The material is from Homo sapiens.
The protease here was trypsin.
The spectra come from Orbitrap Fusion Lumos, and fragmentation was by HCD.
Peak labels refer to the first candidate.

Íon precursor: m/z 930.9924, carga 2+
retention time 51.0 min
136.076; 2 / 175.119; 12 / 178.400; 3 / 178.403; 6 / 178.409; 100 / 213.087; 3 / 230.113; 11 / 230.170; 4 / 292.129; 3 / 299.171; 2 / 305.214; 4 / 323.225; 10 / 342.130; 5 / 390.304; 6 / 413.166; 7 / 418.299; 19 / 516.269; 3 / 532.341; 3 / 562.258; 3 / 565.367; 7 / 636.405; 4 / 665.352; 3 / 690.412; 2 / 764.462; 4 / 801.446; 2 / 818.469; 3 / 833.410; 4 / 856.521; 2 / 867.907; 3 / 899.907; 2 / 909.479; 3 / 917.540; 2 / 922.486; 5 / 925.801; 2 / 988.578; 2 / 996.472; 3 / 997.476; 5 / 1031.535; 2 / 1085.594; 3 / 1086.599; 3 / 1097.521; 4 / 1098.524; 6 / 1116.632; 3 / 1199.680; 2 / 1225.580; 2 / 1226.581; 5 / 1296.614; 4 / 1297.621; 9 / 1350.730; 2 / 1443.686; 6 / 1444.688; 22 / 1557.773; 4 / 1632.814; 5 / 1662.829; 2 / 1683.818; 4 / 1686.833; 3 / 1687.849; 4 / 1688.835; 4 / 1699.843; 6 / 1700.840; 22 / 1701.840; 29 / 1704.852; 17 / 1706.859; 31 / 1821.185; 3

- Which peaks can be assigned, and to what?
  175.119 → y1
562.258 → y5
833.410 → y8
996.472 → y9
1097.521 → y10
1225.580 → y11
1296.614 → y12
1443.686 → y13
418.299 → b1
565.367 → b2
636.405 → b3
764.462 → b4
1085.594 → b7
390.304 → a1
922.486 → p-NH3^2
136.076 → imm. Y
305.214 → whole tag
1086.599 → b7 13C

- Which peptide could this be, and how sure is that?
  (tmtpro)-LFAQTYGLTGSQDR, 99%